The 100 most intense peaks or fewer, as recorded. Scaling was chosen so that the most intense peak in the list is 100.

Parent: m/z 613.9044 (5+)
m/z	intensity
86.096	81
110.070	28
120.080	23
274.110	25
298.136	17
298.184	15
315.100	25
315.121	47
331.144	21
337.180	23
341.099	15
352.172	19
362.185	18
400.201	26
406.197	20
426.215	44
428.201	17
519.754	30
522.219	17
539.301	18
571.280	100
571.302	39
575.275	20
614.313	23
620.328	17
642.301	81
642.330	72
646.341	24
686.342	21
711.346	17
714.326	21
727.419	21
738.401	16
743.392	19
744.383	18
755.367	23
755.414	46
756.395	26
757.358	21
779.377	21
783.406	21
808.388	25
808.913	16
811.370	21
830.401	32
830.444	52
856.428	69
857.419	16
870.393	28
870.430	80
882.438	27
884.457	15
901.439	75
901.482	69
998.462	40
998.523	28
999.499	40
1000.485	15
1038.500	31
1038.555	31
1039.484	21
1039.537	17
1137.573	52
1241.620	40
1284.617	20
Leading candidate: GLRDEALDQVSGIPGC(cam)IFVHASGFIGGHR
Confidence: fairly confident, 90%
Bonds covered: 12 of 28 | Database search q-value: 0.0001 | Protein: MYG1 exonuclease (MYG1, Q9HB07) | Protein positions: 325-353 | Observed mass: 3064.486 Da
Ions assigned:
- 426.215: y4
- 539.301: y5
- 743.392: y7
- 1038.500: y10
- 519.754: y10++
- 1137.573: y11
- 779.377: y14++
- 856.428: y16++
- 571.280: b5
- 642.330: b6
- 755.414: b7
- 870.430: b8
- 1241.620: b12
- 352.172: y3-NH3
- 882.438: b17-H2O++
- 331.144: int. GC(cam)I
- 86.096: L/I immonium
- 110.070: H immonium
- 120.080: F immonium

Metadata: Sampled organism(s): Homo sapiens. One-shot shotgun proteome profiling of a human induced pluripotent stem cell line without prefractionation, using a long monolithic silica C18 capillary column and a long gradient. Measurements were made in triplicate to build a customised protein database. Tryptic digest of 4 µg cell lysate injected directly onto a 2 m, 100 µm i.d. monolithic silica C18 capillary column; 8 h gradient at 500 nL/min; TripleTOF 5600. Sample details: strain: 201B7 induced pluripotent stem cell line (passage 32); material: cell lysate tryptic digest. Protein cleavage by trypsin. Acquired on TripleTOF 5600.